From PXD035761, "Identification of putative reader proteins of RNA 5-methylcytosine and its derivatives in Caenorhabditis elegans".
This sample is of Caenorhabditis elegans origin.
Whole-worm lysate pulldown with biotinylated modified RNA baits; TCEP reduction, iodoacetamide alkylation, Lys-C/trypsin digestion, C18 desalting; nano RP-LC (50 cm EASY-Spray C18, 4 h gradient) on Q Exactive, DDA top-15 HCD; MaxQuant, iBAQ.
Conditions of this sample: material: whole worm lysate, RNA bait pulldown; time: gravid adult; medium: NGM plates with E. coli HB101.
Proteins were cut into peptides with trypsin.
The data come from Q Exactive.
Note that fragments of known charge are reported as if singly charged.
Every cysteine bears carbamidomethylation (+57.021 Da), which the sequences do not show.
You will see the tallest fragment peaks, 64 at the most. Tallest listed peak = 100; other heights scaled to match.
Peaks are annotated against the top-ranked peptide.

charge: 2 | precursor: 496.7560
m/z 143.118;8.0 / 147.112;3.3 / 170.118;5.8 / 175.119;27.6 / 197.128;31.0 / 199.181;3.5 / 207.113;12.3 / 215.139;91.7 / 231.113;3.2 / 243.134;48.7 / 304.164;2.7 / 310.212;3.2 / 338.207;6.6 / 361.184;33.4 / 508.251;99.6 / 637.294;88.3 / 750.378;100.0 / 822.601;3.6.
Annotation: y1 (175.119), a2 (215.139), b2 (243.134), y2 (304.164), b3-18 (338.207), y3 (361.184), y4 (508.251), y5 (637.294), y6 (750.378)
Leading candidate: EIIEFGER, 99%
Mods: none; Bond coverage: 6 of 7; Species: Caenorhabditis elegans; Order not fixed by the main ion series: E1-I2